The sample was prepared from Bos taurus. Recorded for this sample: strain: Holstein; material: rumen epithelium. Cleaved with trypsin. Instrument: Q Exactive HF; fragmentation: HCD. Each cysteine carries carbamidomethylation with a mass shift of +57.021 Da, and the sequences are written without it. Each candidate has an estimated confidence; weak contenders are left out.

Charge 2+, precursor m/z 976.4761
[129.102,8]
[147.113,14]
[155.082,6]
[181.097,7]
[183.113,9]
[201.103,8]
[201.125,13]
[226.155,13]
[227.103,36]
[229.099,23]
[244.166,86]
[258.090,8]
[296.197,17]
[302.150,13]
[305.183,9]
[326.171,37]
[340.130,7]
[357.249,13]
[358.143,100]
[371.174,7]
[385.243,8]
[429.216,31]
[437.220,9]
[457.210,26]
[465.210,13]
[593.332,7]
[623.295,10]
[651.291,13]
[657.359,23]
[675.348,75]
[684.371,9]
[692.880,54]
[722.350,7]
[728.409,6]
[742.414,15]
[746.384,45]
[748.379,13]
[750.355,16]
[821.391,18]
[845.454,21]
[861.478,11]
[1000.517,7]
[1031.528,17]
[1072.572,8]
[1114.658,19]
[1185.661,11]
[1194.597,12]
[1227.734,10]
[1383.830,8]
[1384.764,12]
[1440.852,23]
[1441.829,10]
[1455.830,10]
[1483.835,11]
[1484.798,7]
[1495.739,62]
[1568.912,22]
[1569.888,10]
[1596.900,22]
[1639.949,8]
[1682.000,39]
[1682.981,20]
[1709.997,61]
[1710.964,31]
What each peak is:
129.10  y1-H2O
147.11  y1
201.10  a2
201.13  y2-NH3
229.10  b2
302.15  int(PGF)
305.18  y3
326.17  int(PEV)
340.13  b3-H2O
358.14  b3
371.17  int(PCI)
429.22  a4
457.21  b4
465.21  int(PGFY)
651.29  int(PGFYW)
675.35  y6
746.38  y7
748.38  y13++
750.36  int(PGFYWV)
845.45  y8
1031.53  y9
1194.60  y10
1495.74  y13
Interpretation: MPEVPGFYWVAPCISAK
Probability correct: 98%
Alternative assignments: n/a
PTMs: only the fixed ones
Calculated mass: 1950.9372 Da
Error: +0.2 ppm
Bond coverage: 10 of 16
Neutral mass: 1950.938 Da